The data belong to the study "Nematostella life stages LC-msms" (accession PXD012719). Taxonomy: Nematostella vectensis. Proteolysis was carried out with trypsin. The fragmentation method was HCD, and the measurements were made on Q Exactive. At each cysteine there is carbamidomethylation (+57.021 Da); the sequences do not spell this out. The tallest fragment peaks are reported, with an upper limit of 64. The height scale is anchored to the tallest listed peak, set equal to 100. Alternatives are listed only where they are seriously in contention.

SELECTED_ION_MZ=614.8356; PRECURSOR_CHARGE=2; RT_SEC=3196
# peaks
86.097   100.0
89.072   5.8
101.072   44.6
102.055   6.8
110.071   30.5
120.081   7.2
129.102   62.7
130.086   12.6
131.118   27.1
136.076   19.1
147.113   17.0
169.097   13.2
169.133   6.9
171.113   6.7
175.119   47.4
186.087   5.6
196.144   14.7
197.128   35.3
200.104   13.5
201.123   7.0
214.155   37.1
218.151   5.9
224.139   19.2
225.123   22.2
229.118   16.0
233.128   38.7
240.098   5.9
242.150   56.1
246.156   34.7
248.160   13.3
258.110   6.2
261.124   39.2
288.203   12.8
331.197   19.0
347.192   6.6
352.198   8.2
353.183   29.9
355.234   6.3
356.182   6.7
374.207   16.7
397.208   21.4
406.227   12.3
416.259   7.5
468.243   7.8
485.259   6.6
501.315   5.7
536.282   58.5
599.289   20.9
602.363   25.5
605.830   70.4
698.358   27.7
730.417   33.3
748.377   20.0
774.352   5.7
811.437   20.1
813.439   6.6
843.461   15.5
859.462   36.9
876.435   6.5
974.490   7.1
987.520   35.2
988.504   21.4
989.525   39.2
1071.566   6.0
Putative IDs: {"QLQEQSVQLR": 0.99}
Precursor error: -0.4 ppm | Cleavages seen: 7 of 9 | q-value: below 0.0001 | Protein's organism: Nematostella vectensis | Measured neutral mass: 1227.657 Da
Marked peaks: y1 = 175.119; y2 = 288.203; y3 = 416.259; y5 = 602.363; y6 = 730.417; y7 = 859.462; y8 = 987.520; b2 = 242.150; y8-H2O²⁺ = 485.259; b2-H2O = 224.139; b2-NH3 = 225.123; b3-H2O = 352.198; b3-NH3 = 353.183; a1 = 101.072; a2 = 214.155; precursor-H2O²⁺ = 605.830; int. QE-H2O = 240.098; int. QE = 258.110; imm L/I = 86.097; imm E = 102.055